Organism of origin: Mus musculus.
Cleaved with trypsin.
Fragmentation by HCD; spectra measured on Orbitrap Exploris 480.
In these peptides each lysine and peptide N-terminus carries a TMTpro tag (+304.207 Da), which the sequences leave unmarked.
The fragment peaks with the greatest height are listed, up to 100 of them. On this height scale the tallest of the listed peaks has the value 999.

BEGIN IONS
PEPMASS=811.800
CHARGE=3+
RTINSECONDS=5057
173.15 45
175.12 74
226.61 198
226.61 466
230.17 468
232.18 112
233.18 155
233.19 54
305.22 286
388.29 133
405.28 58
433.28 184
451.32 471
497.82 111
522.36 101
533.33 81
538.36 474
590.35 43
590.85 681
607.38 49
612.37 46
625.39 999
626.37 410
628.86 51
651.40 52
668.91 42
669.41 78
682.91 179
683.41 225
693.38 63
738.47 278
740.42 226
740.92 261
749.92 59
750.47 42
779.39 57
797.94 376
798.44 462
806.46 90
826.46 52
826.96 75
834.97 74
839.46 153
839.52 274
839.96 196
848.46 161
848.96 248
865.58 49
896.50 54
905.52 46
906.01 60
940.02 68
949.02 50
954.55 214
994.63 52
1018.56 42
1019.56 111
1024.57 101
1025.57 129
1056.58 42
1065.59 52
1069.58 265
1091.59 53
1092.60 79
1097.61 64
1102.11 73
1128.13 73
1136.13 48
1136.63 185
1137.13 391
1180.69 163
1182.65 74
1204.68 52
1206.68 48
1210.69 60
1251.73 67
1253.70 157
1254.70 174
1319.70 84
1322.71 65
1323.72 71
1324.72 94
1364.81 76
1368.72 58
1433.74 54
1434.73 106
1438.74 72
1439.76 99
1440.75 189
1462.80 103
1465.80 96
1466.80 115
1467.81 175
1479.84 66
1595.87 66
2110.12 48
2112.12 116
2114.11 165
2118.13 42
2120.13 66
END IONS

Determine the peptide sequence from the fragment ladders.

The 3+ precursor at m/z 811.800 corresponds to a neutral mass of 2432.378 Da.

y fragments, read from the C-terminus, starting with one water and one proton (19.018):
y1 451.32: +432.30 = K(+304.21)
y2 538.36: +87.04 = S
y3 625.39: +87.03 = S
y4 738.47: +113.08 = L/I
y5 839.52: +101.05 = T
y6 954.55: +115.03 = D
y7 1069.58: +115.03 = D
y8 1182.65: +113.07 = L/I
y9 1253.70: +71.05 = A
y10 1368.72: +115.02 = D
y11 1439.76: +71.04 = A
Step from the last y ion to MH+: 993.63 = a gap, not read here

Reading from the N-terminal end, the b series starts at a proton (1.007):
b1 433.28: +432.27 = Q with the terminal +304.21
b2 865.58: +432.30 = K(+304.21)
b3 994.63: +129.05 = E
b ion 1180.69: +186.06 = a mass that would fit W, or A + D, or E + G
b ion 1251.73: +71.04 = A
b ion 1364.81: +113.08 = L/I
b ion 1479.84: +115.03 = D

Calculated mass 2432.358 Da; matched peptide QKEADAIDDTLSSK. Note that the steps do not separate L from I.

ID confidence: 99%
Identified fragments: 305.22 = whole tag | 405.28 = a1 | 433.28 = b1 | 451.32 = y1 | 497.82 = b3^2 | 533.33 = b4^2 | 538.36 = y2 | 590.85 = b5^2 | 607.38 = y3-18 | 625.39 = y3 | 626.37 = b6^2 | 682.91 = b7^2 | 683.41 = b7^2 isotope | 738.47 = y4 | 740.42 = b8^2 | 740.92 = b8^2 isotope | 797.94 = b9^2 | 798.44 = b9^2 isotope | 839.46 = b10-18^2 | 839.52 = y5 | 839.96 = b10-18^2 isotope | 848.46 = b10^2 | 848.96 = b10^2 isotope | 865.58 = b2 | 896.50 = b11-17^2 | 954.55 = y6 | 994.63 = b3 | 1069.58 = y7 | 1180.69 = b5 | 1182.65 = y8 | 1251.73 = b6 | 1253.70 = y9 | 1254.70 = y9 isotope | 1364.81 = b7 | 1368.72 = y10 | 1439.76 = y11 | 1479.84 = b8